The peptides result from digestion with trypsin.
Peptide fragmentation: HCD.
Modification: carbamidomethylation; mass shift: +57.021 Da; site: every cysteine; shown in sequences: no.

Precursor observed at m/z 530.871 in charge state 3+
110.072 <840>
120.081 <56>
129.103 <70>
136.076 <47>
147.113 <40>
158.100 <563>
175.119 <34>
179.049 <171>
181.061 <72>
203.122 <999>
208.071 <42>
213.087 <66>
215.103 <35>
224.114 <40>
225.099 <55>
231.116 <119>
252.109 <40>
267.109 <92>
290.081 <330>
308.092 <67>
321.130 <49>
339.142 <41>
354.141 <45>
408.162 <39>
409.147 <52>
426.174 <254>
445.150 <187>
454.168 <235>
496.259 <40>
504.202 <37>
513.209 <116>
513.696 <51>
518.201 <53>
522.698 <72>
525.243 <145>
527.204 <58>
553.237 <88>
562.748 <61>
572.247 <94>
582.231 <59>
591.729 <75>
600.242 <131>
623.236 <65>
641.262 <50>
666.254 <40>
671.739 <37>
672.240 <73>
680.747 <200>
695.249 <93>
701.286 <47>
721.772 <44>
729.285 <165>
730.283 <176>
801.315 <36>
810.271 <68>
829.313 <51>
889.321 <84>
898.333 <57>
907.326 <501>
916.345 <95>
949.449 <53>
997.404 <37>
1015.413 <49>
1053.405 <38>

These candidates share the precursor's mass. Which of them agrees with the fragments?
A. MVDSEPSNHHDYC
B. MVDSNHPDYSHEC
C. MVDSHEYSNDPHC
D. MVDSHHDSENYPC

B, sequence MVDSNHPDYSHEC. b and y ions with a match: 6 for A, 12 for B, 5 for C and 5 for D.

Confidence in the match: 99%
Interpreted peaks: imm. H (110.072), imm. Y (136.076), y1 (179.049), a2 (203.122), int. PD (213.087), int. VD (215.103), int. NH-CO (224.114), int. SH (225.099), b2 (231.116), int. NH (252.109), int. HE (267.109), y2-H2O (290.081), y2 (308.092), int. SNH-H2O (321.130), int. SNH (339.142), int. SHE (354.141), y3 (445.150), y7 2+ (454.168), int. HPDY (513.209), y8-H2O 2+ (513.696), y8 2+ (522.698), int. PDYSH (600.242), y10 2+ (623.236), y11-H2O 2+ (671.739), y11-NH3 2+ (672.240), y11 2+ (680.747), y5 (695.249), y12-NH3 2+ (721.772), int. PDYSHE (729.285), y12 2+ (730.283), y6 (810.271), y7-H2O (889.321), y7 (907.326)